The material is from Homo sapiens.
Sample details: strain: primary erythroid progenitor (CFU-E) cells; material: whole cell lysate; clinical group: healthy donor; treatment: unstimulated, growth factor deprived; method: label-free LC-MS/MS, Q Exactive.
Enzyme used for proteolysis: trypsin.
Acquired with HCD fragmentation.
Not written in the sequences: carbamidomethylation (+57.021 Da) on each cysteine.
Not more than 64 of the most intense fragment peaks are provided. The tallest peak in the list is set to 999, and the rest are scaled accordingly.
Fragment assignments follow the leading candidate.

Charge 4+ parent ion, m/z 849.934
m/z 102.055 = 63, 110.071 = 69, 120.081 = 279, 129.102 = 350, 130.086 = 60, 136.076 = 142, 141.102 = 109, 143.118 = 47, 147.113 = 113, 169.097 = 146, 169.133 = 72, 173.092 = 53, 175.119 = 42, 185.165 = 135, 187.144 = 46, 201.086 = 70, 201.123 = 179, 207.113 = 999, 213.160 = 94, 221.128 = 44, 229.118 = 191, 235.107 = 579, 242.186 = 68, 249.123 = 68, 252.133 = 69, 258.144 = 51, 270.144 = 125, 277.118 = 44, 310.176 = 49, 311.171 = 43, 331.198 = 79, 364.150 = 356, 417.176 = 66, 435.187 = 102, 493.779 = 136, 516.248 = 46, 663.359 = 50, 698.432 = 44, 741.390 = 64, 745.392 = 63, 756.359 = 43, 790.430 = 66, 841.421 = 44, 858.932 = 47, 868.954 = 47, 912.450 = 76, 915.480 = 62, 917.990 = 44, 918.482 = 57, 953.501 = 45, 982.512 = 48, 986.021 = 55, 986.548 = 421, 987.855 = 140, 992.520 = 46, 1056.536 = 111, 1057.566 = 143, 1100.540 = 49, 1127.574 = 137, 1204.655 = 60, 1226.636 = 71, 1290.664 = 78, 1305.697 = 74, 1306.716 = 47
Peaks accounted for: y1 +K at 147.113, y2 +Y at 310.176, y9 at 1056.536, y10 +A at 1127.574, y11 +V at 1226.636, y27+++ at 987.855, b2 +SF at 235.107, b3 +E at 364.150, b4 +A at 435.187, y1-H2O at 129.102, y1-NH3 at 130.086, b4-H2O at 417.176, a2 at 207.113, int. AP-CO at 141.102, int. AP at 169.097, int. AT at 173.092, int. LV-CO at 185.165, int. EA at 201.086, int. SL at 201.123, int. LV at 213.160, int. KL at 242.186, int. FE-CO at 249.123, int. PAT-H2O at 252.133, int. EK at 258.144, int. PAT at 270.144, int. FE at 277.118, E immonium at 102.055, H immonium at 110.071, F immonium at 120.081, Y immonium at 136.076
Call: SFEAPATINSASLHPEKEFLVAGGEDFKLYK isolated at M+1
Estimated confidence: 0.70
Runners-up: SFEAPATIN[+0.9840]SASLHPEKEFLVAGGEDFKLYK, 0.20
Either deamidation, or the instrument picked a heavier isotope.
Protein match: Serine-threonine kinase receptor-associated protein (STRAP, Q9Y3F4); Species: Homo sapiens